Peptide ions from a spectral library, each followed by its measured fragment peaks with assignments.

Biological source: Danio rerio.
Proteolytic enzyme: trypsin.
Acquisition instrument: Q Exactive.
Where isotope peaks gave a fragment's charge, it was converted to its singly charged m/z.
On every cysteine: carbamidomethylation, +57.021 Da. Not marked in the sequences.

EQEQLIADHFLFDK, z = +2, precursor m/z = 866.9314
101.071 130 Imm-Q
102.055 290 a_1
110.072 250 Imm-H
120.081 326 Imm-F
129.066 393
129.102 167 y_1-H2O
130.086 142 y_1-NH3
133.065 51
136.076 378
143.118 44
147.076 205
147.113 336 y_1
171.076 29
171.113 75
175.119 84
183.113 38
183.149 44
185.129 33 int. IA
195.076 94
197.128 62
199.072 51
199.106 36
199.180 34
201.123 66
212.103 131
213.087 66
219.149 30
223.071 69
226.119 58
230.075 35
230.113 41 a_2
240.098 887 b_2-H2O
241.082 152 b_2-NH3
242.150 74 int. QL
243.133 48
244.128 53 y_2-H2O
253.093 55 int. DH
258.109 696 b_2
262.140 276 y_2
277.085 81
285.133 37 int. HF
324.130 90 int. ADH
348.122 51
352.113 149
353.182 76 int. EQL-H2O
369.140 439 b_3-H2O
371.193 133 int. EQL
386.166 180 int. QEQ
387.150 145 b_3
400.161 62 int. DHF
404.178 34
409.208 308 y_3
437.210 34 int. IADH
469.202 40
471.197 108 int. ADHF
480.172 84
482.224 65
497.196 337 b_4-H2O
513.245 40 int. DHFL
515.209 83 b_4
522.293 229 y_4
556.289 77
583.277 38
584.281 280
587.316 47
610.277 235 b_5-H2O
628.291 100 b_5
660.314 60
669.360 280 y_5
697.363 167
706.429 106
729.375 68 y_12-H2O^2
731.350 62
732.339 41
798.380 81
806.417 400 y_6
808.404 60
823.359 37
844.422 68
846.376 61
863.425 56
864.384 30
871.856 29
921.440 228 y_7
959.456 30
960.467 49
992.480 999 y_8
1025.511 53
1049.499 34
1087.547 58 y_9-H2O
1105.563 704 y_9
1107.553 99
1211.549 34 b_10
1218.648 345 y_10
1220.635 45
1329.667 117 y_11-NH3
1346.696 82 y_11
1475.732 183 y_12
1714.832 167
1732.839 191 p
Certainty: near certain

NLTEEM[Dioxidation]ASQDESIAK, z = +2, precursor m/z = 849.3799
110.071 41
115.087 36
129.102 134 y_1-H2O
130.086 74 y_1-NH3
141.103 36
143.081 44
147.113 210 y_1
155.118 90
171.077 67
181.130 51
183.113 89
200.139 999 a_2
203.103 125 int. TE-CO
211.108 43 b_2-NH3
213.086 37 int. TE-H2O
218.149 196 y_2
228.134 476 b_2
231.097 172 int. TE
242.113 51
258.145 54
277.965 37
306.103 43
311.171 141 b_3-H2O
312.155 48 b_3-NH3
322.017 49
326.640 40
329.182 138 b_3
338.392 36
418.265 90 y_4
440.213 43 b_4-H2O
494.143 35
547.314 56 y_5
662.332 165 y_6
736.542 78
763.825 43
790.390 101 y_7
877.430 360 y_8
948.456 290 y_9
956.951 42
1072.468 39
1111.488 243 y_10
1222.479 96
1240.542 233 y_11
1299.664 51
1369.568 90 y_12
1370.557 139
1470.625 279 y_13
1471.606 198
1580.692 50
Certainty: very likely